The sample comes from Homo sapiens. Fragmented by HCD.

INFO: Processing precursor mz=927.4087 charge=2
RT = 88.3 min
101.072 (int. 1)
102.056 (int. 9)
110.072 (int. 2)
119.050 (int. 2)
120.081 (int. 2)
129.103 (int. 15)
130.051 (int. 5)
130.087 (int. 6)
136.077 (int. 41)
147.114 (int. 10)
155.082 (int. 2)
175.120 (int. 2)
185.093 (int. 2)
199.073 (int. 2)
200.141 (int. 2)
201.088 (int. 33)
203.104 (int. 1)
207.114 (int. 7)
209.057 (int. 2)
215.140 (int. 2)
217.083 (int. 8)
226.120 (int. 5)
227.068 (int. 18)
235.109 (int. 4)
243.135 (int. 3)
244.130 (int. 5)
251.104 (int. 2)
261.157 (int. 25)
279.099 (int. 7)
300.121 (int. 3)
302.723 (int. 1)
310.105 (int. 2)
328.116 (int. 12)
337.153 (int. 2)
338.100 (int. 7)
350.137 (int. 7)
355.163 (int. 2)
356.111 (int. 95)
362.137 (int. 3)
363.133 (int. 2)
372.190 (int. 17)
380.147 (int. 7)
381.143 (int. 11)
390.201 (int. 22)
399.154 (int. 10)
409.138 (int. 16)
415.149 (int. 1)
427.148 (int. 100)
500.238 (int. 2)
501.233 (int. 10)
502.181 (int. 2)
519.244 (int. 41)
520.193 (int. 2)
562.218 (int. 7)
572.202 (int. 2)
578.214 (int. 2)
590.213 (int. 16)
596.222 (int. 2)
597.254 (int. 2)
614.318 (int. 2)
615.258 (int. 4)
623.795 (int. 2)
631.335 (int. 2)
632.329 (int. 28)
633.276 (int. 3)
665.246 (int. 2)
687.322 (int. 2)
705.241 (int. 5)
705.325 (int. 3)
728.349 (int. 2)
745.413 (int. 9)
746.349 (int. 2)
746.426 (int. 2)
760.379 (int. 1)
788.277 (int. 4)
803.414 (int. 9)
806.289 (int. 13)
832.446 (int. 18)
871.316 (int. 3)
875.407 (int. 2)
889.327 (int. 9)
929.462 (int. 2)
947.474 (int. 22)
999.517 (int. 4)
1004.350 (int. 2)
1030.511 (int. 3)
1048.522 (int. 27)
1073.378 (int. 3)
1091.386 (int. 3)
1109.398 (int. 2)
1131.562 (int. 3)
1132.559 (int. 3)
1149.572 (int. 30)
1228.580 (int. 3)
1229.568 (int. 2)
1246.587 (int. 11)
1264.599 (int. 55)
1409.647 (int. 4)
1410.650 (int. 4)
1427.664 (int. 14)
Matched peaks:
147.114	y1
261.157	y2
390.201	y3
519.244	y4
632.329	y5
745.413	y6
832.446	y7
947.474	y8
1048.522	y9
1149.572	y10
1264.599	y11
1427.664	y12
227.068	b2
356.111	b3
427.148	b4
590.213	b5
705.241	b6
806.289	b7
1109.398	b10
129.103	y1-H2O
130.087	y1-NH3
244.130	y2-NH3
372.190	y3-H2O
501.233	y4-H2O
614.318	y5-H2O
929.462	y8-H2O
1030.511	y9-H2O
1131.562	y10-H2O
1246.587	y11-H2O
623.795	y11-H2O++
1409.647	y12-H2O
705.325	y12-H2O++
209.057	b2-H2O
338.100	b3-H2O
409.138	b4-H2O
572.202	b5-H2O
788.277	b7-H2O
889.327	b8-H2O
1004.350	b9-H2O
1091.386	b10-H2O
199.073	a2
328.116	a3
399.154	a4
562.218	a5
185.093	internal-TT-H2O
201.088	internal-EA
203.104	internal-TT
207.114	internal-AY-CO
215.140	internal-LE-CO
217.083	internal-DT
235.109	internal-AY
243.135	internal-LE
251.104	internal-YD-CO
279.099	internal-YD
350.137	internal-AYD
362.137	internal-YDT-H2O
380.147	internal-YDT
101.072	immonium Q
102.056	immonium E
136.077	immonium Y
1132.559	y10-H2O 13C
1410.650	y12-H2O 13C
ID: [Gln->pyro-Glu]-QDEAYDTTDSLLEENK, 0.99
Mods: cyclisation to pyroglutamate on the N-terminus
Formula: C77H116N18O35
Precursor mass error: +9.6 ppm
Bond coverage: 14 of 15
Neutral mass: 1852.803 Da